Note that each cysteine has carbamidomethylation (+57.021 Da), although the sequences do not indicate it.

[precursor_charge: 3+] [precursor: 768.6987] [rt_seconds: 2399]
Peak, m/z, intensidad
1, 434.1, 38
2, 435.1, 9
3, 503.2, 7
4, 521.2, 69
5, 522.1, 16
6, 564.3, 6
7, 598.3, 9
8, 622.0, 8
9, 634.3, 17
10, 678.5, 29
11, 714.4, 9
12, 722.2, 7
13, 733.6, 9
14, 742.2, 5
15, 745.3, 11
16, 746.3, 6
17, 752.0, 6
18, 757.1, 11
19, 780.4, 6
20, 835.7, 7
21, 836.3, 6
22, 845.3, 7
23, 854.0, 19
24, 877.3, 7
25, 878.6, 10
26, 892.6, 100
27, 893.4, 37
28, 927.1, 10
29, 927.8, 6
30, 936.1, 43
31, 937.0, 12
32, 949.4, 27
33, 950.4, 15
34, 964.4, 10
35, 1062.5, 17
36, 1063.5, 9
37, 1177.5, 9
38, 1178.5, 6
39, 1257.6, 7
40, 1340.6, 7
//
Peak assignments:
mz,ion
434.1,y4
521.2,y5
634.3,y6
877.3,y8
964.4,y9
564.3,y10++
622.0,y11++
678.5,y12++
752.0,y13++
780.4,y14++
854.0,y15++
598.3,b6
745.3,b7
949.4,b9
1062.5,b10
1177.5,b11
1340.6,b12
714.4,b13++
836.3,b15++
892.6,b16++
936.1,b17++
503.2,y5-H2O
927.1,b17-H2O++
435.1,y4 M+1
522.1,y5 M+1
746.3,b7 M+1
950.4,b9 M+1
1063.5,b10 M+1
1178.5,b11 M+1
ID: IGAENIFGFLDYSDQISGSDR, high
Molecular formula: C101H150N26O36; Monoisotopic mass: 2303.0706 Da; Cleavages seen: 11 of 20; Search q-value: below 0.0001; Protein: Carbon monoxide dehydrogenase (B2M23_08405, A0AAC9W347); Residues: 210-230; Organism: Eubacterium limosum

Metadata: Sample source (organism): Eubacterium limosum. Recorded for this sample: strain: ATCC 8486; genome: CP019962.1; material: cells; treatment: gamma-butyrobetaine as growth substrate; dose: 50 mM; medium: defined anaerobic low salt medium. The peptides come from proteins digested with trypsin. Instrument = Orbitrap Fusion. MS2 resolution: low (0.5 m/z tolerance).